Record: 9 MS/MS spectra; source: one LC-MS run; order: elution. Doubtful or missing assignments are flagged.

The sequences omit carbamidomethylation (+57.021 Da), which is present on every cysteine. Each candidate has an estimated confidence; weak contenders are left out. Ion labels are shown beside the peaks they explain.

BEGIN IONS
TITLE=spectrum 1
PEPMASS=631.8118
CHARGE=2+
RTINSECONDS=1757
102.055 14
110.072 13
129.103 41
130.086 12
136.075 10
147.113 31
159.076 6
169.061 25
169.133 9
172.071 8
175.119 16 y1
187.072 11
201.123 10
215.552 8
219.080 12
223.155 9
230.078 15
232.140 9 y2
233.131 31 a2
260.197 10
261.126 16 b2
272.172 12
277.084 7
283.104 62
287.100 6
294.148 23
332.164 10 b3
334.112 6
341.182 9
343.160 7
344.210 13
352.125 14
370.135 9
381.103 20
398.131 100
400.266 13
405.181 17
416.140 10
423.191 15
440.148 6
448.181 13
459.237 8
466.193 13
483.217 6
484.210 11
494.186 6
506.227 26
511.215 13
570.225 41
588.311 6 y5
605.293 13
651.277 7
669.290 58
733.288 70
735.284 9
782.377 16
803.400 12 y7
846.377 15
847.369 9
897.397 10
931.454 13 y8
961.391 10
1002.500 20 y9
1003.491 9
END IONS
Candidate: M[+15.9949]LAQNTQIDGR
Estimated confidence: 90%
Modified residues: oxidation on M1
Calculated monoisotopic mass: 1261.6085 Da
Source protein: Protein binding protein, putative (Esi_0085_0074, D7G7T4)
Protein's organism: Ectocarpus siliculosus

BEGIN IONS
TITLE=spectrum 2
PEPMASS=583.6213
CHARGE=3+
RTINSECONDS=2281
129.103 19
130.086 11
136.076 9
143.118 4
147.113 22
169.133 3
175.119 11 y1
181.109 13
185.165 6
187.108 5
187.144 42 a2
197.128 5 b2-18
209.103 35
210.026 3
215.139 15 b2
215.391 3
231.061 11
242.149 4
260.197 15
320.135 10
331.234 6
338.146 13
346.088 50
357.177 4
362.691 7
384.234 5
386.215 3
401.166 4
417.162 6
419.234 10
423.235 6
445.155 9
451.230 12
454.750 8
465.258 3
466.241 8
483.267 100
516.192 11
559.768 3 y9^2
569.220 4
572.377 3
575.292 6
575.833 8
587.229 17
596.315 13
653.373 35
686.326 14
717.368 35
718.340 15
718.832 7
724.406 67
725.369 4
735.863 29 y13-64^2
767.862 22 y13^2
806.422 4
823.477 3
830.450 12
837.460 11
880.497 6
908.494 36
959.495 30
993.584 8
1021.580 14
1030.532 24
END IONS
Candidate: TIVSTEPDRM[+15.9949]DELAR
Estimated confidence: 90%
Modified residues: oxidation on M10
Calculated monoisotopic mass: 1747.8411 Da
Source protein: Uncharacterized protein (Esi_0237_0024, D7FSP1)
Protein's organism: Ectocarpus siliculosus
Probably mixed in: RLNPDQLAIK (2+), giving y1 147.11, y2 260.20, y3 331.23, b3 384.23, y5 572.38, b5 596.32, b7 837.46, b8 908.49, b9 1021.58

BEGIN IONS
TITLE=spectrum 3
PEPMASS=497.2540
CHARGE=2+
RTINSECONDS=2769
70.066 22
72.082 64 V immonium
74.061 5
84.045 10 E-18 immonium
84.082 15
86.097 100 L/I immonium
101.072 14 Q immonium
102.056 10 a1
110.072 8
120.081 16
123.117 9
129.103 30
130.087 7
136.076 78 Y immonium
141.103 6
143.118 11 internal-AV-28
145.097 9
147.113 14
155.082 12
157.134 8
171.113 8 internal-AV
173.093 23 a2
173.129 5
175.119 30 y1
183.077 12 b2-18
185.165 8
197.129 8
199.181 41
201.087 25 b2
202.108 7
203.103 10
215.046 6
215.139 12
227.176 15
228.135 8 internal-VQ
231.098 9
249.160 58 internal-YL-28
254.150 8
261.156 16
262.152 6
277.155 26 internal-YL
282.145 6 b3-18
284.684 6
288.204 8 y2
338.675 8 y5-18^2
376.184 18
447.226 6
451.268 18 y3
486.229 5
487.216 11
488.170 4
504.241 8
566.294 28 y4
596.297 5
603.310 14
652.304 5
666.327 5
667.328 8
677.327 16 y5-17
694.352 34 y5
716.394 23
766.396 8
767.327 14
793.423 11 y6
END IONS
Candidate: EAVQDYLR
Estimated confidence: 99%
Modified residues: none
Calculated monoisotopic mass: 992.4927 Da
Source protein: O-fucosyltransferase family protein (Esi_0078_0067, D8LT53)
Protein's organism: Ectocarpus siliculosus

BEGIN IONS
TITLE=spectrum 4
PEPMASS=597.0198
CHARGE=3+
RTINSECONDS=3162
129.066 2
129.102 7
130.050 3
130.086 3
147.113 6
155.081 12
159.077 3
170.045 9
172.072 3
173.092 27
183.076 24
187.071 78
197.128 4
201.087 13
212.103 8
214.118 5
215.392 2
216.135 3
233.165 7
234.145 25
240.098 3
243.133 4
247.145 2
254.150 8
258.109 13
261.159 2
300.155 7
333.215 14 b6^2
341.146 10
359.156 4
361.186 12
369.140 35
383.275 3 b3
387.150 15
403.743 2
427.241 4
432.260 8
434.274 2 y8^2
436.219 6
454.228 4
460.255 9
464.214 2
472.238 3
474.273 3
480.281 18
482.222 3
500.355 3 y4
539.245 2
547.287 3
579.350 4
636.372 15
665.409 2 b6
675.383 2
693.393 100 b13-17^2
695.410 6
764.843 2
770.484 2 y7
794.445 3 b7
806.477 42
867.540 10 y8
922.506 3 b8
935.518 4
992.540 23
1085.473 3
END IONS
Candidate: ILRPGQEQPGNVLLVR
Estimated confidence: 90%
Modified residues: none
Calculated monoisotopic mass: 1788.0370 Da
Source protein: PTB (HnRNP) homolog family member (Ptb-1) (Esi_0175_0020, D7FN53)
Protein's organism: Ectocarpus siliculosus
Probably mixed in: EAGEIGGVFVSK (2+), giving y1 147.11, b2 201.09, y2 234.15, b3 258.11, b4 387.15, y4 480.28, y5 579.35, y6 636.37, y8 806.48, y9 935.52, y10 992.54

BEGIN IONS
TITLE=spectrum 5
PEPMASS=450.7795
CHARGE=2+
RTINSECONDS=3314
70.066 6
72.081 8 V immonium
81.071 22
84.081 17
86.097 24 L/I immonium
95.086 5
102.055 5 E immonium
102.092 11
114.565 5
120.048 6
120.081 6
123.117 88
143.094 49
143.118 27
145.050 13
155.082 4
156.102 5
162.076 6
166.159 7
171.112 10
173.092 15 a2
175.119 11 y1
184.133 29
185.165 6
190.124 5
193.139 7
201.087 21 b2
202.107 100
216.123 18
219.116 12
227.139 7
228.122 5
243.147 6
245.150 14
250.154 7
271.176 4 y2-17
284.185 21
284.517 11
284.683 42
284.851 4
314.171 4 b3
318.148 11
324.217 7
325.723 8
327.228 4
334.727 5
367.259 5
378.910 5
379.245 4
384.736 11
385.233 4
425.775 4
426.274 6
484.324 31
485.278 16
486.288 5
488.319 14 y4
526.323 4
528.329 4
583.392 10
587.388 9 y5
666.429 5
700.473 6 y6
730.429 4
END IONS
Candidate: AELVSIIR
Estimated confidence: 85%
Modified residues: none
Calculated monoisotopic mass: 899.5440 Da
Source protein: Pyruvate kinase (PYK, D8LP24)
Protein's organism: Ectocarpus siliculosus

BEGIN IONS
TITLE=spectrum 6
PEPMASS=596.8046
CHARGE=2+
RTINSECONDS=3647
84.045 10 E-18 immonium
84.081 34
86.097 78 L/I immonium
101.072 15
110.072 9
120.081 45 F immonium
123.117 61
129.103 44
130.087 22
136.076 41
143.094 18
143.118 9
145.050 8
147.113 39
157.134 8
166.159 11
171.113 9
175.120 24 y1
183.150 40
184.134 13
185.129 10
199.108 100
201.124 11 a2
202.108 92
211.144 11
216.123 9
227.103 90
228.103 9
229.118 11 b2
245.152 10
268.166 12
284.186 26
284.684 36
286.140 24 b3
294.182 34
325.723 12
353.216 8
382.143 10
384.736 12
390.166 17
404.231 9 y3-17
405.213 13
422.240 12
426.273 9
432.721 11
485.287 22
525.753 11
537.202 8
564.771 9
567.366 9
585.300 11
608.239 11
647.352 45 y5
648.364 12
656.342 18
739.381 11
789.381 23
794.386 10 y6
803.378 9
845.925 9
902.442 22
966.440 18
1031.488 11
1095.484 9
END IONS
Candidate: LDGLM[+15.9949]PEFVR
Estimated confidence: 99%
Modified residues: oxidation on M5
Calculated monoisotopic mass: 1191.5958 Da
Source protein: Haloacid dehalogenase-like hydrolase (Esi_0100_0020, D8LC90)
Protein's organism: Ectocarpus siliculosus

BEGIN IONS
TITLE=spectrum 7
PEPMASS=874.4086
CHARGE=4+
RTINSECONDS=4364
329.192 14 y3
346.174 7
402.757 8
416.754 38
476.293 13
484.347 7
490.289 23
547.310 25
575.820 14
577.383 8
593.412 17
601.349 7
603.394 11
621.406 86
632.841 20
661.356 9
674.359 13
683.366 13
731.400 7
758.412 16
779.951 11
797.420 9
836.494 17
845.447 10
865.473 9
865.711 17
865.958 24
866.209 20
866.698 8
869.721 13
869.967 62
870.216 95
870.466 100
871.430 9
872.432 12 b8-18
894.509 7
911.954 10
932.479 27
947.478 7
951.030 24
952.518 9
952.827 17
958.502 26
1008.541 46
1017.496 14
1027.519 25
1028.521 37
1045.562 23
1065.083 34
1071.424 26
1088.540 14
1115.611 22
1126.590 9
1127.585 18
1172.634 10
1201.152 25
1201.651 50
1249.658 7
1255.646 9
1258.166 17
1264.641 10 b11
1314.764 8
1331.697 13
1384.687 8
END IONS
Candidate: ASRDPTYVFQVPEEGDDNLAYNDVEGQGVPGR
Estimated confidence: 50%

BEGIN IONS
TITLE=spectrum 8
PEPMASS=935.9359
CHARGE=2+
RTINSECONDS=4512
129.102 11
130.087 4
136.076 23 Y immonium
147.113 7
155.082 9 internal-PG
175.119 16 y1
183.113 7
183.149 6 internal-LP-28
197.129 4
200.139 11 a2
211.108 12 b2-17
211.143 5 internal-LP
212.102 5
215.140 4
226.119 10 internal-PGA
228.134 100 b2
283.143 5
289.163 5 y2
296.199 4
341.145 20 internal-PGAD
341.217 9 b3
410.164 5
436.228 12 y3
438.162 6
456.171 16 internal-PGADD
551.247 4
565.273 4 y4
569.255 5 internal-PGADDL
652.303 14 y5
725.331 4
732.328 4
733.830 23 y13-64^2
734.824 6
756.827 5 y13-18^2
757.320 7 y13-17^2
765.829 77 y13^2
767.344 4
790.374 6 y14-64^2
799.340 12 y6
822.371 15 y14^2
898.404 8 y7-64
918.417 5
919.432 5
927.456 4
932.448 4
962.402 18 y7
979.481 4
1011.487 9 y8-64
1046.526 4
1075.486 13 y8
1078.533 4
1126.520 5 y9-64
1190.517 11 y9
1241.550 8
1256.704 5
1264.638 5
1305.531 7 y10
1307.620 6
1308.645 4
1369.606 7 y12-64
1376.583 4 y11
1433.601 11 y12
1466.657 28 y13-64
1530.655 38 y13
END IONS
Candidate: LNLPGADDLYM[+15.9949]SEFNR
Estimated confidence: 99%
Modified residues: oxidation on M11
Calculated monoisotopic mass: 1869.8567 Da
Source protein: Clathrin heavy chain (CHC, D7FWD1)
Protein's organism: Ectocarpus siliculosus

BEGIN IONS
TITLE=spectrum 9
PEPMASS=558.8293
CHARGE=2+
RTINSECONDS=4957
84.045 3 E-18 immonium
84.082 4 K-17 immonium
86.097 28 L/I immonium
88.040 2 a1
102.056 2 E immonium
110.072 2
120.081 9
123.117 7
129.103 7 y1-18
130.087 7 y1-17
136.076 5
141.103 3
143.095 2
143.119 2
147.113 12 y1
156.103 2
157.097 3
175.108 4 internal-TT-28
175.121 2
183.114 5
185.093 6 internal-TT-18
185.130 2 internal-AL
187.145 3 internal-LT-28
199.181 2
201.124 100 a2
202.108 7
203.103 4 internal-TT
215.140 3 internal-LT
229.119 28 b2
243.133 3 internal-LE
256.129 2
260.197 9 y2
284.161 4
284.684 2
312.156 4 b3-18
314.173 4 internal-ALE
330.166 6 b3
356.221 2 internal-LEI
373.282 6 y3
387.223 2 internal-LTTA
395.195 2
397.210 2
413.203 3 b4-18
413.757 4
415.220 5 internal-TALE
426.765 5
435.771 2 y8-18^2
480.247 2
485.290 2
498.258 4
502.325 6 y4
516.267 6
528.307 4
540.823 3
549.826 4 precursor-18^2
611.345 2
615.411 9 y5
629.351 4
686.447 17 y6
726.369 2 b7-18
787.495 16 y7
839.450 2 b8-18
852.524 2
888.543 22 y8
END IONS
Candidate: DLTTALEIIK
Estimated confidence: 99%
Modified residues: none
Calculated monoisotopic mass: 1115.6438 Da
Source protein: Uncharacterized protein (Esi_0006_0175, D8LQK9)
Protein's organism: Ectocarpus siliculosus

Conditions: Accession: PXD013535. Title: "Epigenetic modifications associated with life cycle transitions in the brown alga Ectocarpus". This sample is of Ectocarpus siliculosus origin. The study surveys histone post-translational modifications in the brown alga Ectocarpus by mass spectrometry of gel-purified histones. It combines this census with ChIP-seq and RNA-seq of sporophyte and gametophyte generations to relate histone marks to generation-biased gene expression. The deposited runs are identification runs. The digestion used trypsin. Note that the data were acquired on Q Exactive HF-X with HCD fragmentation.